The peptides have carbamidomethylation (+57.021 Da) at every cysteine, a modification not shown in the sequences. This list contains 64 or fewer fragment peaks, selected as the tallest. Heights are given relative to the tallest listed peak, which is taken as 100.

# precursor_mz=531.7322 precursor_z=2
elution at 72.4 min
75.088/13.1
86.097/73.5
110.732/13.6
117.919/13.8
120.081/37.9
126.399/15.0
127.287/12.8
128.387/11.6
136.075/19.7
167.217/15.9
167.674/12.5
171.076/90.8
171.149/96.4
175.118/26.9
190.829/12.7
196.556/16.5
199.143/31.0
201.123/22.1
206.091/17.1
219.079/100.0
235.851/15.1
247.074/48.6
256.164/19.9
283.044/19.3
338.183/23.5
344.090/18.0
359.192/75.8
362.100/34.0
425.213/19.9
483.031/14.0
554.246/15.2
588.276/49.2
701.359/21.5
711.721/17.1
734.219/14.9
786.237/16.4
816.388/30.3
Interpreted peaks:
86.097	imm. L/I
136.075	imm. Y
175.118	y(1)
219.079	a(2)
247.074	b(2)
338.183	y(2)
344.090	b(3)-H2O
362.100	b(3)
425.213	y(3)
588.276	y(4)
701.359	y(5)
816.388	y(6)
Likeliest peptide: DMDIYSYR, confident
Elemental formula: C46H67N11O16S | Error: +1.0 ppm | Intensity explained: 42% | Cleavages seen: 6 of 7 | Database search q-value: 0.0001 | Protein match: Methylmalonate-semialdehyde/malonate-semialdehyde dehydrogenase [acylating], mitochondrial (ALDH6A1, A0A671UE45) | Neutral mass: 1061.450 Da | Stretches of unproven order: D1-M2

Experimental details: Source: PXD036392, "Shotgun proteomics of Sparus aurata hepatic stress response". Derived from Sparus aurata. Conditions of this sample: material: liver; trial: overcrowding; time: 54 days. For digestion, trypsin was used. For these measurements the instrument was Q Exactive.